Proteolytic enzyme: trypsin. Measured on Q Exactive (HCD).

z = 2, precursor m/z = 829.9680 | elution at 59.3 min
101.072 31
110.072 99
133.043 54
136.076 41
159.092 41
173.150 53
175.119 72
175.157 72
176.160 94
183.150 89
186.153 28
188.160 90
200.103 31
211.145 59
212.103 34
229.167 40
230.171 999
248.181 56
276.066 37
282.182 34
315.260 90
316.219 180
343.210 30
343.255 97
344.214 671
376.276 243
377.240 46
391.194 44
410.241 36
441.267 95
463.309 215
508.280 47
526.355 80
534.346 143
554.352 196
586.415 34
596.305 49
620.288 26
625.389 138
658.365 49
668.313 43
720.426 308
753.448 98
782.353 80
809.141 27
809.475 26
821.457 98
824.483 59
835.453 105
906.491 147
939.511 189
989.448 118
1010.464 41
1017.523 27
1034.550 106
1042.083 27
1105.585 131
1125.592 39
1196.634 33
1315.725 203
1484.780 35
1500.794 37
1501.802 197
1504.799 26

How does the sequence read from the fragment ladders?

The precursor sits at m/z 829.9680 with charge 2+, so the neutral mass is 1657.921 Da.

Beginning at water plus a proton (19.018), read the y ions from the C-terminus:
y1 376.276: +357.258 = K(+229.16)
y2 463.309: +87.033 = S
y3 534.346: +71.037 = A
y4 720.426: +186.080 = W
y5 835.453: +115.027 = D
y6 906.491: +71.038 = A
y7 1034.550: +128.059 = Q
y8 1105.585: +71.035 = A
y10 1315.725: +210.140 = perhaps L/I + P (order unknown)
Remaining mass between the last y ion and MH+: 343.20 = N with the terminal +229.16

b series read N-terminus first; origin at a proton (1.007):
b1 344.214: +343.207 = N with the terminal +229.16
b2 441.267: +97.053 = P
b3 554.352: +113.085 = L/I
b4 625.389: +71.037 = A
b5 753.448: +128.059 = Q
b6 824.483: +71.035 = A
b7 939.511: +115.028 = D
b8 1125.592: +186.081 = W
b9 1196.634: +71.042 = A
MH+ less water exceeds the last b ion by 444.28, corresponding to perhaps K(+229.16) + S (order unknown)

We match the spectrum to (+229.16)-NPLAQADWASK(+229.16), calculated mass 1657.919 Da. Note that the steps do not separate L from I.

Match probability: 99%
Peak labels: immonium Q (101.072); immonium W (159.092); PL-CO internal (183.150); AQ internal (200.103); PL internal (211.145); intact tag (230.171); PLA internal (282.182); a1 (316.219); b1 (344.214); y1 (376.276); PLAQ internal (410.241); b2 (441.267); y2 (463.309); a3 (526.355); y3 (534.346); b3 (554.352); PLAQAD internal (596.305); b4 (625.389); y10 2+ (658.365); y4 (720.426); b5 (753.448); precursor-NH3 2+ (821.457); b6 (824.483); y5 (835.453); y6 (906.491); b7 (939.511); y7-NH3 (1017.523); y7 (1034.550); y8 (1105.585); b8 (1125.592); b9 (1196.634); y10 (1315.725)